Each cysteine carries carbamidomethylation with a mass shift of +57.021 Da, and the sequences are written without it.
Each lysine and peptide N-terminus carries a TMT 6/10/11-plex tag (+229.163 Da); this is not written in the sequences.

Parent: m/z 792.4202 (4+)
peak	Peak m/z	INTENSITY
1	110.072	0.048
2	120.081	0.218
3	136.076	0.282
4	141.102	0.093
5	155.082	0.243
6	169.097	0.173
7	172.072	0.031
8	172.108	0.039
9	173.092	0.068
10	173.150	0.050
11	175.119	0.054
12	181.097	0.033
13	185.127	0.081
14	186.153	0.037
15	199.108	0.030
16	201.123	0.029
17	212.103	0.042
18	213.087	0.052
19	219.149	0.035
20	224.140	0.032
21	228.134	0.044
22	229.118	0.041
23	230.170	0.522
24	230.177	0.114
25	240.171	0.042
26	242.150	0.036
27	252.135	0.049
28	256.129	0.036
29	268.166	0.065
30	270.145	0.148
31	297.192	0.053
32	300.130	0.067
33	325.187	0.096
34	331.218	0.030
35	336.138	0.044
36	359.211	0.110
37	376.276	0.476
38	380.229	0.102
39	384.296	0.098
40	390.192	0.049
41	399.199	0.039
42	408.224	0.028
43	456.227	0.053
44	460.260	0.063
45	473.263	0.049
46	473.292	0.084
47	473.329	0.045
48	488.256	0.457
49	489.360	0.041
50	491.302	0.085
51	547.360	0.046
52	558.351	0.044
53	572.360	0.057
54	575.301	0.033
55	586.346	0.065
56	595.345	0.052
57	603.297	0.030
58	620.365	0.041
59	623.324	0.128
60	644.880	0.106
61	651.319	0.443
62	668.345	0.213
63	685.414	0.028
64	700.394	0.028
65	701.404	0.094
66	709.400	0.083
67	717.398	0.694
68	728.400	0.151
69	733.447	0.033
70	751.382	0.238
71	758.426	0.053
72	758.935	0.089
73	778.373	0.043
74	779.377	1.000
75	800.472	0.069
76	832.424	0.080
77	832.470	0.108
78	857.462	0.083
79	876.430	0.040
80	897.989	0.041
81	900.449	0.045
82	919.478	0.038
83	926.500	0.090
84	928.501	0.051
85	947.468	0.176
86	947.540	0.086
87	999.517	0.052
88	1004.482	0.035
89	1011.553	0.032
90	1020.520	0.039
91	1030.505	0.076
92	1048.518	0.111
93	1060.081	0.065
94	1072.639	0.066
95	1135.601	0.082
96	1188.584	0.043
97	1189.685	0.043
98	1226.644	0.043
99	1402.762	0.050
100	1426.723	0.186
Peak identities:
120.081: Imm-F
136.076: Imm-Y
141.102: int PA-CO
155.082: int PG
169.097: int PA
173.092: int AT
181.097: int TP-H2O
199.108: int TP
201.123: int VE-CO
213.087: int DP
228.134: int GLG
229.118: int VE
230.170: intact tag
252.135: int PAT-H2O
256.129: int TPG
268.166: int PGL
270.145: int PAT
325.187: int PGLG
331.218: a1
336.138: int GMF
359.211: b1
376.276: y1
456.227: int PGLGM
460.260: a2
473.292: y2-H2O
488.256: b2
491.302: y2
572.360: int VKD
595.345: y6²⁺
603.297: int PGLGMF
623.324: a3
644.880: y7²⁺
651.319: b3
700.394: y8-H2O²⁺
701.404: int EVKD
709.400: y8²⁺
717.398: y4
751.382: a4
758.935: y9²⁺
779.377: b4
832.424: y5
832.470: y10²⁺
876.430: b5
897.989: y11²⁺
919.478: a6
926.500: y12²⁺
947.468: b6
1011.553: y14²⁺
1020.520: a7
1030.505: b7-H2O
1048.518: b7
1060.081: y15²⁺
1189.685: y6
Candidates, best first:
1. EEYQPATPGLGMFVEVKDPEDK (0.99)
Mods: only the fixed ones; Molecular formula: C134[13C]12H227N28[15N]3O44S; Theoretical neutral mass: 3165.6513 Da; Error: +0.1 ppm; Explained intensity: 73%; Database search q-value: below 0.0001; Protein: Transmembrane emp24 domain-containing protein 9 (TMED9, Q9BVK6); Protein positions: 74-95; Organism: Homo sapiens; Order taken from the database: G9-L10, P19-E20

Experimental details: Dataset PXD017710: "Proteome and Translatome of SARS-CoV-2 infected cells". The material is from Homo sapiens. Experimental condition: run type: fraction series; material: cells; fraction: 3. Peptides were produced with trypsin as the protease. MS2 spectra: HCD, acquired on Q Exactive HF.